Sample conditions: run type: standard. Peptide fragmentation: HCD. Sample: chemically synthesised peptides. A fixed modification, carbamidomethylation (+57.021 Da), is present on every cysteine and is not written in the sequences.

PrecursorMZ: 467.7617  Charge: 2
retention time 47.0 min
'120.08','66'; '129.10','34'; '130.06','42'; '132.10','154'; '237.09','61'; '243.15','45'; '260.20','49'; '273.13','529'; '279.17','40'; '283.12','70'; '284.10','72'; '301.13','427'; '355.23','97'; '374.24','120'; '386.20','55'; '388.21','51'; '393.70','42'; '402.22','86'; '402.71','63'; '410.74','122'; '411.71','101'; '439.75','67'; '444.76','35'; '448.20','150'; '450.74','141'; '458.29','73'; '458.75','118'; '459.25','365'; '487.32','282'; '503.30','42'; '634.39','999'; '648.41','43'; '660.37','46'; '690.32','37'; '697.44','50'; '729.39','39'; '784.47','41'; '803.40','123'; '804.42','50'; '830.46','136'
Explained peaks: 132.10 = y1 | 260.20 = y2 | 374.24 = y3 | 487.32 = y4 | 634.39 = y5 | 410.74 = y6^2 | 301.13 = b2 | 448.20 = b3 | 283.12 = b2-H2O | 284.10 = b2-NH3 | 393.70 = b6-NH3^2 | 273.13 = a2 | 458.75 = precursor-H2O^2 | 459.25 = precursor-NH3^2 | 243.15 = internal NK | 503.30 = internal FINK | 120.08 = Imm-F
Proposed peptides: {"NWFINKL": "99%"}
Chemical formula: C46H67N11O10
Calculated monoisotopic mass: 933.5072 Da
Intensity explained: 71%
Order not fixed by the main ion series: none